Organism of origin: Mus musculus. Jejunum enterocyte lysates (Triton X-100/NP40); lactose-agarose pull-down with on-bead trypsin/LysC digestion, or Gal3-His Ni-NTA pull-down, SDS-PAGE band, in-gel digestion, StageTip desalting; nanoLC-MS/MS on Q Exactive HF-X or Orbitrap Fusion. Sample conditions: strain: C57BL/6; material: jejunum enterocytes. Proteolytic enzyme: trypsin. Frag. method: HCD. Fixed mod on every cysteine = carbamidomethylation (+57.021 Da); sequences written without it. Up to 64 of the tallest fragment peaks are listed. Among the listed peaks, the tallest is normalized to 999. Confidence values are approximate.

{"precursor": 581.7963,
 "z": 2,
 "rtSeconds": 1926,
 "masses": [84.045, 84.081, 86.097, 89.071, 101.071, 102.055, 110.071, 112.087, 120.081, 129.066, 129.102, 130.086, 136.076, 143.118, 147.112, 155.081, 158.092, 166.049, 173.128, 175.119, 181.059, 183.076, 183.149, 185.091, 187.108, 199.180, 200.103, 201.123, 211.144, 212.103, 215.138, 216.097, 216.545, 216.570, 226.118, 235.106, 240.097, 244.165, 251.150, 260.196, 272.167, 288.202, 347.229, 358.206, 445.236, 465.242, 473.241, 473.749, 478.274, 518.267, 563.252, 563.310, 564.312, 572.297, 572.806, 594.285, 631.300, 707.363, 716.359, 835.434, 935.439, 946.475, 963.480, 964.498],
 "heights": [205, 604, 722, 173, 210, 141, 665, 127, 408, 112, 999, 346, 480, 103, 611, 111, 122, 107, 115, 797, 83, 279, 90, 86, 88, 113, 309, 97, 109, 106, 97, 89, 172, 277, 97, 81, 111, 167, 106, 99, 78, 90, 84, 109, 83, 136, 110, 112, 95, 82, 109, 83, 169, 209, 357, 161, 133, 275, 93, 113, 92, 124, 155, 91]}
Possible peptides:
- AQQQLENGFK (confidence 99%)
Molecular formula: C50H79N15O17 | Theoretical neutral mass: 1161.5778 Da | Mass error: +0.2 ppm | Matched intensity: 46% | Taxon: Mus musculus | Measured neutral mass: 1161.578 Da
Peak annotations:
  147.112 y1 +K
  465.242 y4 +NGF
  594.285 y5 +E
  707.363 y6 +L
  835.434 y7 +Q
  963.480 y8 +Q
  200.103 b2 +AQ
  129.102 y1-H2O
  130.086 y1-NH3
  946.475 y8-NH3
  473.241 y8-H2O^2
  183.076 b2-NH3
  84.045 immonium E-H2O
  84.081 immonium K-NH3
  86.097 immonium L/I
  101.071 immonium Q
  102.055 immonium E
  120.081 immonium F